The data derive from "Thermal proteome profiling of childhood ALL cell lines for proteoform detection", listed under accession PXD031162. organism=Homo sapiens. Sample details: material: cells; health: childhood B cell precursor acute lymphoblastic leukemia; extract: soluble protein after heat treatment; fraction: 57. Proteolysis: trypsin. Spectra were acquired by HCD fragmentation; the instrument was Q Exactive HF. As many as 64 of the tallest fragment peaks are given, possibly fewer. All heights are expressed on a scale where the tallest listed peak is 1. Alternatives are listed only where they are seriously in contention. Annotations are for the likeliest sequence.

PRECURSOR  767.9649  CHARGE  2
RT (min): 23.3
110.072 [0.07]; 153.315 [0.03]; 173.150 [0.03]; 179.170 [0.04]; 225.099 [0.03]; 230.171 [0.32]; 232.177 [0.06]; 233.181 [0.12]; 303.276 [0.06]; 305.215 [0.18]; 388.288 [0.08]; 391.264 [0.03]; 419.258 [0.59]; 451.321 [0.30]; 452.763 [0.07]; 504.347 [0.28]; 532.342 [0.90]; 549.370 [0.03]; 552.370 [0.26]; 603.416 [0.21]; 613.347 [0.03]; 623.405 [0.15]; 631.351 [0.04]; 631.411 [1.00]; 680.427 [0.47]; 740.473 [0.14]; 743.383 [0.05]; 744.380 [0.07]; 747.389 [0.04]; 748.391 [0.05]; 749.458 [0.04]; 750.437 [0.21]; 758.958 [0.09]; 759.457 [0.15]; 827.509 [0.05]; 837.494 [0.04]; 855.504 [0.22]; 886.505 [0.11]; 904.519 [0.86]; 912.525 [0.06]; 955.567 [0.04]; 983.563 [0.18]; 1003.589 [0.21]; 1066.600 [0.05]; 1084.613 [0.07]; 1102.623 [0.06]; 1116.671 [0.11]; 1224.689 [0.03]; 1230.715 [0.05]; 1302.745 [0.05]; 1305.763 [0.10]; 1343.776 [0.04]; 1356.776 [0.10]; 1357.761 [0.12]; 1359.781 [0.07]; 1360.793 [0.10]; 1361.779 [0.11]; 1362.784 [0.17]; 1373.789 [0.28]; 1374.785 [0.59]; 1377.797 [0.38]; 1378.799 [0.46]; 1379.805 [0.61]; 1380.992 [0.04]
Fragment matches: 451.321: y_1 +K(+304.21); 552.370: y_2 +T; 623.405: y_3 +A; 680.427: y_4 +G; 904.519: y_6 +HS; 452.763: y_6++; 1003.589: y_7 +V; 1116.671: y_8 +L; 419.258: b_1 +(+304.21)-N; 532.342: b_2 +L; 631.411: b_3 +V; 855.504: b_5 +HS; 912.525: b_6 +G; 983.563: b_7 +A; 1084.613: b_8 +T; 750.437: y_5-NH3; 886.505: y_6-H2O; 837.494: b_5-H2O; 1066.600: b_8-H2O; 391.264: a_1; 504.347: a_2; 603.416: a_3; 827.509: a_5; 955.567: a_7; 758.958: precursor-H2O++; 759.457: precursor-NH3++; 225.099: int(HS); 110.072: Imm-H; 305.215: tag ion
Candidates, best first:
1. (+304.21)-NLVHSGATK(+304.21) - 99%
Chemical formula: C55[13C]14H117N15[15N]4O19
Monoisotopic mass: 1533.9124 Da
Precursor error: +1.8 ppm
Matched intensity: 60%
Source protein: Bleomycin hydrolase (BLMH, Q13867)
Location: 194-202
Species: Homo sapiens
Precursor neutral mass: 1533.915 Da